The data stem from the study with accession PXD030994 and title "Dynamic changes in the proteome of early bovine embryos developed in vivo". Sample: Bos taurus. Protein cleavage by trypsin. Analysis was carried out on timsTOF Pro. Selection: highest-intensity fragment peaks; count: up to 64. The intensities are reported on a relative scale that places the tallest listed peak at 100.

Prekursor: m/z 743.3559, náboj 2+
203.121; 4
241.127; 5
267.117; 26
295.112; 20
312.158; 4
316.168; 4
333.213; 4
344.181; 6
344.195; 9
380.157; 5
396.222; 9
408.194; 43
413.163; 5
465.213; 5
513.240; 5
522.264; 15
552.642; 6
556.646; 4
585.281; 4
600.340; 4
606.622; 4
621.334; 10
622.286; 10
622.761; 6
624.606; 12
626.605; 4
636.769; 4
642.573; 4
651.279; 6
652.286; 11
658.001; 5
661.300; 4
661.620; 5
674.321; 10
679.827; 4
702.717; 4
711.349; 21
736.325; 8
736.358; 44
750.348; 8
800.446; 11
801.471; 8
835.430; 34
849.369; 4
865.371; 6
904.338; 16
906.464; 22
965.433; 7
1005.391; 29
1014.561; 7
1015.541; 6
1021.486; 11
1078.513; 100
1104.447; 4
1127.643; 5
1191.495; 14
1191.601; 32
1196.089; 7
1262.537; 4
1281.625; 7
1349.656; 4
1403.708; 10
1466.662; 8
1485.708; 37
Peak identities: 522.264 is y4 | 621.334 is y5 | 736.358 is y6 | 835.430 is y7 | 906.464 is y8 | 1021.486 is y9 | 1078.513 is y10 | 1191.601 is y11 | 295.112 is b2 | 408.194 is b3 | 465.213 is b4 | 651.279 is b6 | 750.348 is b7 | 865.371 is b8 | 344.195 is b3-CH4SO | 267.117 is a2 | 711.349 is parent-CH4SO++ | 1485.708 is parent
Call: M[Oxidation]FLGDAVDVFEAR, very high
Chemical formula: C66H100N16O21S
Monoisotopic mass: 1484.6970 Da
Mass error: +0.2 ppm
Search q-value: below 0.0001
Source protein: Nucleoporin 58 (NUP58, A0AAA9SB14)
Location: 417-429
Residues the ladder does not order: M1-F2, F10-R13